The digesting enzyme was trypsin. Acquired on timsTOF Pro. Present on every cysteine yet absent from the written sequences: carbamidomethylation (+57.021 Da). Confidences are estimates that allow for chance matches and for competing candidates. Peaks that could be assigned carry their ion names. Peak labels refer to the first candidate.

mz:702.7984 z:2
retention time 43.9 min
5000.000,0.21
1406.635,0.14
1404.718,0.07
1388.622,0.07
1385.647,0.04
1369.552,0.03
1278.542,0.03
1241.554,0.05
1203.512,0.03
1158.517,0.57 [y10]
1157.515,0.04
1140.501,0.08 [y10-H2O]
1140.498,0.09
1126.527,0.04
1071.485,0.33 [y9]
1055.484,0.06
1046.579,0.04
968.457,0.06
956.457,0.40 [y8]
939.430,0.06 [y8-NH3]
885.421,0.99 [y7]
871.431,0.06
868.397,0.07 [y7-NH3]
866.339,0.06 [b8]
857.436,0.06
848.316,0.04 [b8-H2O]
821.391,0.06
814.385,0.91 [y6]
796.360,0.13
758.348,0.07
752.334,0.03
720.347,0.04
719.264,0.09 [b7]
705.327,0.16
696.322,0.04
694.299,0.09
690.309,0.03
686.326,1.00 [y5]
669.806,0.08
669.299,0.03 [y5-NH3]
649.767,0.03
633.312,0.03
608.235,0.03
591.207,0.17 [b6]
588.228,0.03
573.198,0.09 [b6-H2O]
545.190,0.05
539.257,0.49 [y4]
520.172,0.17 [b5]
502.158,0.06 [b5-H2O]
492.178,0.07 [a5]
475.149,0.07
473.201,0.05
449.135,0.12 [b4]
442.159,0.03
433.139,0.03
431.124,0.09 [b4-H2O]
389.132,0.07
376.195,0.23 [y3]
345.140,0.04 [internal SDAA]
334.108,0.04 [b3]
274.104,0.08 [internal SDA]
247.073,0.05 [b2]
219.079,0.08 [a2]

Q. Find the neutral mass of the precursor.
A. In daltons, 1403.582, from (m/z − 1.00728) × 2.

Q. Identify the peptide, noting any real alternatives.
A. DMSDAAQFYSNR (very high)

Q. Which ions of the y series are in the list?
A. y3, y4, y5, y6, y7, y8, y9 and y10.